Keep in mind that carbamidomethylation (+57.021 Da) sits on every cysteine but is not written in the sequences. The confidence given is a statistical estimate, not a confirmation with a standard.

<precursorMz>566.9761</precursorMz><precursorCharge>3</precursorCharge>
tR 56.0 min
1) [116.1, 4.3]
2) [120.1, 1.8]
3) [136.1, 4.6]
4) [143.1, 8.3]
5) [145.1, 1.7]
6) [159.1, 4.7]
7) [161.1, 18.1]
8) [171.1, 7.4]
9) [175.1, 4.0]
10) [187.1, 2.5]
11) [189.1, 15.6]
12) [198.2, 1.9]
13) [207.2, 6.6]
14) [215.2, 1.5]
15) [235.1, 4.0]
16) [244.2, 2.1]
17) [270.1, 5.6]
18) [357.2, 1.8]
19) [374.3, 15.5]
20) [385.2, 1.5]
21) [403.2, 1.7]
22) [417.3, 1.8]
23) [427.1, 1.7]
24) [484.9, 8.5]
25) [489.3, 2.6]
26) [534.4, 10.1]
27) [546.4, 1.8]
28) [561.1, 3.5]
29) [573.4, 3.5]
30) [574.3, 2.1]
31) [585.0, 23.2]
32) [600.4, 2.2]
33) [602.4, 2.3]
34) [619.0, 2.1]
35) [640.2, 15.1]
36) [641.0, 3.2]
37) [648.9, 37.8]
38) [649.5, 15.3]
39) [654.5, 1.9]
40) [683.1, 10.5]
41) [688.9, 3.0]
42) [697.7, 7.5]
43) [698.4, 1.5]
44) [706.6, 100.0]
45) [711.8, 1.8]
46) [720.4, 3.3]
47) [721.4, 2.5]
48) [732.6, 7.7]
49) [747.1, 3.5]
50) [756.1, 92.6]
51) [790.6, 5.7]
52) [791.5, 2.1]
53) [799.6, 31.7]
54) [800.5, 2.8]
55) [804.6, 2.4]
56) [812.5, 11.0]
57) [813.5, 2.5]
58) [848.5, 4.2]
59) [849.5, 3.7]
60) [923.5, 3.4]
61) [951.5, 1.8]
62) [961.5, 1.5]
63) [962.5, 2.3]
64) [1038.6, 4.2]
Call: TSVDQTVRPLIDQAR
Est. probability: 0.70
Close rivals: TSVDQTVRPLLDQAR (0.25)
The I/L forms fit the peaks equally well.
Assigned peaks, taking the likeliest candidate:
a2: 161.1
b2-18: 171.1
y1: 175.1
b2: 189.1
b3-18: 270.1
y3: 374.3
y8^2+: 484.9
y4: 489.3
y9^2+: 534.4
prec-18^3+: 561.1
y10^2+: 585.0
y5: 602.4
y11-18^2+: 640.2
y11^2+: 648.9
y12^2+: 706.6
y13^2+: 756.1
y14^2+: 799.6
y7: 812.5
y7 M+1: 813.5

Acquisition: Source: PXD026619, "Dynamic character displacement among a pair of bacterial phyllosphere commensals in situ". Species in the dataset: Rhizobium sp. Leaf68 and Sphingomonas sp. Leaf257. Cell pellets lysed in urea with sonication, reduced, alkylated, trypsin digested, C18 desalted; analysed by nanoUPLC on Orbitrap Fusion Tribrid, 3% ACN/0.1% FA resolubilization. Proteins were cut into peptides with trypsin. Tandem mass spectra were obtained on Orbitrap Fusion by means of HCD fragmentation. Low-resolution MS/MS; allow 0.5 m/z on fragment masses.